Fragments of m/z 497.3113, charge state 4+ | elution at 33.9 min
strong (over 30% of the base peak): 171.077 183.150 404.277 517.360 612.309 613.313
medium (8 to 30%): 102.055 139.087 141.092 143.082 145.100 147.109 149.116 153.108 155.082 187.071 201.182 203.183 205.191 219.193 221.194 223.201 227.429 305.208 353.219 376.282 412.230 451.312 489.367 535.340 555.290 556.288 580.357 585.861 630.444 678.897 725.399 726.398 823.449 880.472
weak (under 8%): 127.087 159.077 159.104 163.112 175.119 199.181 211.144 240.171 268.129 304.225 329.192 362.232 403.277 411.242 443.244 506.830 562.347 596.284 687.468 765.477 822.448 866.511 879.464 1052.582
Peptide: [+304.2054]-VLLGETGK[+304.2054]EK[+304.2054]
Confidence in the match: confident, 99%
Monoisotopic mass: 1985.2289 Da
Precursor error: -6.4 ppm
Intensity explained: 31%
Bonds covered: 9 of 9
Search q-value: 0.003
Marked peaks:
- 102.055: imm(E)
- 305.208: whole tag
- 376.282: a(1)
- 404.277: b(1)
- 451.312: y(1)
- 489.367: a(2)
- 506.830: y(3)++
- 517.360: b(2)
- 535.340: y(4)++
- 562.347: y(2)-H2O
- 580.357: y(2)
- 585.861: y(5)++
- 630.444: b(3)
- 678.897: y(7)++
- 687.468: b(4)

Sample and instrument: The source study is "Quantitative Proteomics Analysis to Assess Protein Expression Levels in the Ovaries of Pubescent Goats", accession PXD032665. The material is from Capra hircus. Sample conditions: strain: Anhui white goat; material: ovary; itraq mix: prepubertal and pubertal ovaries. The enzyme used for digestion was trypsin. The measurements were made on Q Exactive HF.